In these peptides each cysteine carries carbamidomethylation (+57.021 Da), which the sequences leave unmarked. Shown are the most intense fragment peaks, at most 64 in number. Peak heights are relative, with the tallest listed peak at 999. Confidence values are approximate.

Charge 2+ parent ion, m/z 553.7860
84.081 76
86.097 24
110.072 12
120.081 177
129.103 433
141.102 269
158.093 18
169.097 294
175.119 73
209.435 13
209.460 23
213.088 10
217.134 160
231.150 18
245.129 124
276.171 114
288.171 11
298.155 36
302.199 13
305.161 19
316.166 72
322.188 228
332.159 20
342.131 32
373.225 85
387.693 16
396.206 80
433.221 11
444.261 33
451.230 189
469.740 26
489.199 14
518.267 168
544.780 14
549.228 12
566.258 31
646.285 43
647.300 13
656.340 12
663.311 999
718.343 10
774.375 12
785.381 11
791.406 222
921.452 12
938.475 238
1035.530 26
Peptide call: APFKPDEFR [0.99]
Formula: C52H75N13O14
Calculated monoisotopic mass: 1105.5556 Da
Share of listed intensity explained: 88%
Bond coverage: 8 of 8
Observed mass: 1105.557 Da
Residues the ladder does not order: none
Assignments: 663.311 [y5], 169.097 [b2], 141.102 [a2], 938.475 [y7], 322.188 [y2], 791.406 [y6], 451.230 [y3], 120.081 [imm F], 518.267 [y8^2+], 217.134 [internal PF-CO], 245.129 [internal PF], 276.171 [internal FK], 373.225 [internal PFK], 396.206 [y6^2+], 84.081 [imm K-NH3], 175.119 [y1], 316.166 [b3], 646.285 [y5-NH3], 298.155 [b3-H2O], 444.261 [b4], 342.131 [internal PDE], 566.258 [y4], 469.740 [y7^2+], 1035.530 [y8], 332.159 [y5^2+], 305.161 [y2-NH3], 158.093 [y1-NH3], 387.693 [y6-NH3^2+], 489.199 [internal PDEF], 544.780 [precursor-H2O^2+], 921.452 [y7-NH3], 549.228 [y4-NH3], 774.375 [y6-NH3], 656.340 [b6], 785.381 [b7], 433.221 [y3-H2O], 288.171 [a3], 213.088 [internal PD]

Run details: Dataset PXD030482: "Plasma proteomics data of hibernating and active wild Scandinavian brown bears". This one is from Ursus arctos arctos. Recorded for this sample: material: blood plasma (EDTA); extract: 50K MWCO filter permeate. Peptides were produced with trypsin as the protease. Instrument and fragmentation method: Q Exactive HF, HCD.